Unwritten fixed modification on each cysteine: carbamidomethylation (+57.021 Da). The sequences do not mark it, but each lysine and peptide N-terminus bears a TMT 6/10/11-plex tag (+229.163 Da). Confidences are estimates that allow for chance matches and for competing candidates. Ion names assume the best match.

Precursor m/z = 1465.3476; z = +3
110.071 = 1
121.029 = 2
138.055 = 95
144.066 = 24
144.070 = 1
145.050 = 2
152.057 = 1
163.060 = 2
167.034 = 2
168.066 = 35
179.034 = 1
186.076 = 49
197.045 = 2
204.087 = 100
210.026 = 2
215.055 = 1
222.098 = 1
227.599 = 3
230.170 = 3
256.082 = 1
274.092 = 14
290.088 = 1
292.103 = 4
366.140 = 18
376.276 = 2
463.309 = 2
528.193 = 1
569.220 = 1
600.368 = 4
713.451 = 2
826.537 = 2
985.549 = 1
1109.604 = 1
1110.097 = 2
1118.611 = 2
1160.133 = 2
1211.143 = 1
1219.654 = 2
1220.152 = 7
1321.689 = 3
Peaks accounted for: none made
Call: no peptide assigned
Precursor neutral mass: 4393.021 Da

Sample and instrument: Sample organism: Mus musculus. Experimental condition: strain: C57BL/6N; material: small intestine; extract: glycopeptide enriched (ZIC-HILIC); sex: 5 male and 5 female mice plus pooled reference in one TMT set. Protease for the digest: trypsin. MS2 spectra: HCD, acquired on Orbitrap Exploris 240.